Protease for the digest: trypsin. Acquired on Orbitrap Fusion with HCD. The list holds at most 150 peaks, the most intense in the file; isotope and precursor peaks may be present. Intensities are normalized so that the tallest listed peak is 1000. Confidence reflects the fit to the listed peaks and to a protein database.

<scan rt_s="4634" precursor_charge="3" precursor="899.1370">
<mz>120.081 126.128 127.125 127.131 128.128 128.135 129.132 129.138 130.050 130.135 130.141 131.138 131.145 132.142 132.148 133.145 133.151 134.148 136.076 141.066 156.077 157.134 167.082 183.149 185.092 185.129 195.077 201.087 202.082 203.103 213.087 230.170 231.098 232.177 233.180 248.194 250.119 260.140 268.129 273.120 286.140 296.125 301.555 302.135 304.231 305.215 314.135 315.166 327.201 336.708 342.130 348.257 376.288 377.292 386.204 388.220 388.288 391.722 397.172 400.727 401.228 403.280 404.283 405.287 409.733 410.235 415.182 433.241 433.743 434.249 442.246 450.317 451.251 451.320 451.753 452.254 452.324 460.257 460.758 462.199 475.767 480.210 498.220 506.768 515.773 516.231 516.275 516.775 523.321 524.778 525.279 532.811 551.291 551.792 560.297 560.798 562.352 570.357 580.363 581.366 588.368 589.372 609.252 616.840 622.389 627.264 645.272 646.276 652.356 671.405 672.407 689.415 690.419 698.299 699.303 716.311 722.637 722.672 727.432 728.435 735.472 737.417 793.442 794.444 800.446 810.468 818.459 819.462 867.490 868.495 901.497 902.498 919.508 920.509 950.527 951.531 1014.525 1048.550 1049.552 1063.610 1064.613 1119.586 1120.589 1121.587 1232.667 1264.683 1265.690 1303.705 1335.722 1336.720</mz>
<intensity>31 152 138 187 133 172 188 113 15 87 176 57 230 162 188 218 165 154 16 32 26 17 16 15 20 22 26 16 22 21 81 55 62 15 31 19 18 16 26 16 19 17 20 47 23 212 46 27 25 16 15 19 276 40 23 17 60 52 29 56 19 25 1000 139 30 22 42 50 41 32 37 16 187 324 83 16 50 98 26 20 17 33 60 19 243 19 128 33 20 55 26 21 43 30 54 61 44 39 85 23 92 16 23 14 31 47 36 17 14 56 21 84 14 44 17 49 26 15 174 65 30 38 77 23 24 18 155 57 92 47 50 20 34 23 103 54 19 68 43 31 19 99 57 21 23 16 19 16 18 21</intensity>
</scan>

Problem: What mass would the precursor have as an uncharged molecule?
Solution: 2694.389 Da, the result of (m/z minus 1.00728) times 3.

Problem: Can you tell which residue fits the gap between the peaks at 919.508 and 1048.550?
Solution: A gap of 129.042 fits glutamate (E), residue mass 129.043.

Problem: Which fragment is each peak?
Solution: 451.320: y1 +K(+304.21), 580.363: y2 +E, 727.432: y3 +F, 404.283: b1 +(+304.21)-V, 588.368: b3 +PS, 689.415: b4 +T, 818.459: b5 +E, 919.508: b6 +T, 1048.550: b7 +E, 1119.586: b8 +A, 1232.667: b9 +L, 1303.705: b10 +A, 562.352: y2-H2O, 810.468: y4-CH4SO, 867.490: y5-CH4SO, 1014.525: y6-CH4SO, 570.357: b3-H2O, 671.405: b4-H2O, 800.446: b5-H2O, 901.497: b6-H2O, 376.288: a1, 157.134: int. AL-CO, 167.082: int. PS-H2O, 185.092: int. PS, 185.129: int. AL, 201.087: int. EA, 202.082: int. SN, 203.103: int. TE-CO, 213.087: int. TE-H2O, 231.098: int. TE, 268.129: int. PST-H2O, 273.120: int. ASN, 286.140: int. PST, 302.135: int. TEA, 315.166: int. SNL, 386.204: int. LASN, 415.182: int. PSTE, 462.199: int. SNLM(+15.99), 516.231: int. PSTET, 645.272: int. PSTETE, 120.081: F immonium, 305.215: cleaved tag, 126.128: tag reporter, 127.125: tag reporter, 127.131: tag reporter, 128.128: tag reporter, 128.135: tag reporter, 129.132: tag reporter, 129.138: tag reporter, 130.135: tag reporter, 130.141: tag reporter, 131.138: tag reporter, 131.145: tag reporter, 132.142: tag reporter, 132.148: tag reporter, 133.145: tag reporter, 133.151: tag reporter, 134.148: tag reporter, 377.292: a1 isotope, 405.287: b1 isotope, 452.324: y1 isotope, 581.366: y2 isotope, 589.372: b3 isotope, 646.276: int. PSTETE isotope, 672.407: b4-H2O isotope, 690.419: b4 isotope, 728.435: y3 isotope, 819.462: b5 isotope, 868.495: y5-CH4SO isotope, 902.498: b6-H2O isotope, 920.509: b6 isotope, 1049.552: b7 isotope, 1120.589: b8 isotope, 1121.587: b8 2nd isotope

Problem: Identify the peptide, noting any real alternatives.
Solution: (+304.21)-VPSTETEALASNLM(+15.99)GM(+15.99)FEK(+304.21), 99%

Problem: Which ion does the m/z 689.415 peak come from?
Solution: m/z 689.415 represents b4, namely the first 4 residues (VPST), charge 1+.

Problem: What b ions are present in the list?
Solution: b1, b3, b4, b5, b6, b7, b8, b9 and b10.

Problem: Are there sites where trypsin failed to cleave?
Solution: None present.

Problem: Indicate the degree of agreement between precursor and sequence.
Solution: m/z calculated: 899.1320. Resulting error: +5.6 ppm.